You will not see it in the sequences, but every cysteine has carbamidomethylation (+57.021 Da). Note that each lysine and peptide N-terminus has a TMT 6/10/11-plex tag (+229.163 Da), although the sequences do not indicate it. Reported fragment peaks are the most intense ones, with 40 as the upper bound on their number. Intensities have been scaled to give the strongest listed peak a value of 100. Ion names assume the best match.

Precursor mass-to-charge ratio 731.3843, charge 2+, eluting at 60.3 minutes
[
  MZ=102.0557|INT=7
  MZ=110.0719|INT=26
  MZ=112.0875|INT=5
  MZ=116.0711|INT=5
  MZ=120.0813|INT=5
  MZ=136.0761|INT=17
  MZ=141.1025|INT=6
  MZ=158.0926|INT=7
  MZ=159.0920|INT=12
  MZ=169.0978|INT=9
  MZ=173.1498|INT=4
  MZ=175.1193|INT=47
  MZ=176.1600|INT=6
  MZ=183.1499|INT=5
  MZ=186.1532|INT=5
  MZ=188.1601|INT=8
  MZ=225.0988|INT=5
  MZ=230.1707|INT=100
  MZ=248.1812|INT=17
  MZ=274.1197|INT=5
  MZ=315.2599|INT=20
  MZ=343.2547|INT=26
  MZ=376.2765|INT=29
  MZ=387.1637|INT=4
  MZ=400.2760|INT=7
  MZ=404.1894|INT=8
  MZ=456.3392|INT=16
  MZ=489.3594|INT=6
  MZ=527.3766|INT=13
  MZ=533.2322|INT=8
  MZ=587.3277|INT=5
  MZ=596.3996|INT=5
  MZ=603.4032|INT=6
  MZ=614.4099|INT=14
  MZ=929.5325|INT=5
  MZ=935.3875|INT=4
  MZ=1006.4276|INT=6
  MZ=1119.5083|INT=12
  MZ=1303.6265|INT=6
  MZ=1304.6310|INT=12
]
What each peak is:
230.1707 whole tag
175.1193 y1
343.2547 b1
315.2599 a1
456.3392 b2
614.4099 b4
527.3766 b3
159.0920 immonium W
1119.5083 y9
404.1894 y3
533.2322 y4
158.0926 y1-NH3
102.0557 immonium E
1006.4276 y8
596.3996 b4-H2O
112.0875 immonium R-NH3
929.5325 b6
274.1197 int(SW)
935.3875 y7
387.1637 y3-NH3
Top hit: ILASWEENDR, probability 99%
Calculated mass: 1460.7462 Da; Bond coverage: 7 of 9; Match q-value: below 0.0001; Protein match: Serine/threonine-protein phosphatase 6 regulatory subunit 1 (Ppp6r1, Q7TSI3); Position in protein: 443-452; Organism: Mus musculus; Observed mass: 1460.754 Da

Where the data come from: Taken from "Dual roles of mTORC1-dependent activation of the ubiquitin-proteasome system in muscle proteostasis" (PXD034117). Sample origin: Mus musculus. The sample: material: skeletal muscle. The enzyme used for digestion was trypsin. Acquired on Q Exactive HF.